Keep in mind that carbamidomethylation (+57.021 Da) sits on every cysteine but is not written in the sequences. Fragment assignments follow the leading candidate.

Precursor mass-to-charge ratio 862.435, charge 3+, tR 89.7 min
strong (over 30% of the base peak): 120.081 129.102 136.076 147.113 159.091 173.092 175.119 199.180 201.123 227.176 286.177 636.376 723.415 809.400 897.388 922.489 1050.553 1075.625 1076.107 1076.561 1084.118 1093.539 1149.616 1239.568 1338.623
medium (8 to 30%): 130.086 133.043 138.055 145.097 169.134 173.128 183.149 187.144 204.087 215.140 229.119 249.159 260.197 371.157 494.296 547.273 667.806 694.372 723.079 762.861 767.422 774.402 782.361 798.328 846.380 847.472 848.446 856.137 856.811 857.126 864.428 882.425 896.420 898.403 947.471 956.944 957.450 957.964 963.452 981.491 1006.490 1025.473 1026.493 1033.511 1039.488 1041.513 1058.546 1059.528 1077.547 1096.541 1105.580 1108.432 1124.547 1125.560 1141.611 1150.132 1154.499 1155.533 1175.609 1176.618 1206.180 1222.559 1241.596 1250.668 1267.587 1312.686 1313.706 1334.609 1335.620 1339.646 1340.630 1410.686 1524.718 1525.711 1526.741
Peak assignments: 120.081 = imm. F | 129.102 = y1-H2O | 130.086 = y1-NH3 | 133.043 = imm. C(cam) | 147.113 = y1 | 201.123 = a2 | 229.119 = b2 | 260.197 = y2 | 494.296 = y4 | 694.372 = y6 | 809.400 = y7 | 922.489 = y8 | 963.452 = b9 | 1033.511 = y9-NH3 | 1050.553 = y9 | 1058.546 = b10-H2O | 1059.528 = b10-NH3 | 1096.541 = y20-H2O 2+ | 1105.580 = y20 2+ | 1149.616 = y10 | 1175.609 = b11 | 1176.618 = b11 M+1 | 1250.668 = y11 | 1335.620 = b12 | 1410.686 = y12
Possible peptides: {"DLFSNNKGSLVCTVQIDEASFIK": "99%"}
Monoisotopic mass: 2584.2843 Da
Cleavages seen: 13 of 22
Source protein: Ig-like domain-containing protein (A0A8C4IS96)
Protein positions: 365-387
Neutral mass: 2584.283 Da
Stretches of unproven order: D1-L2, S4-S9, L10-V11, E18-A19, S20-F21

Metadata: Species of origin: Dicentrarchus labrax. Conditions of this sample: material: blood serum. The protease here was trypsin. Which instrument? Orbitrap Exploris 480.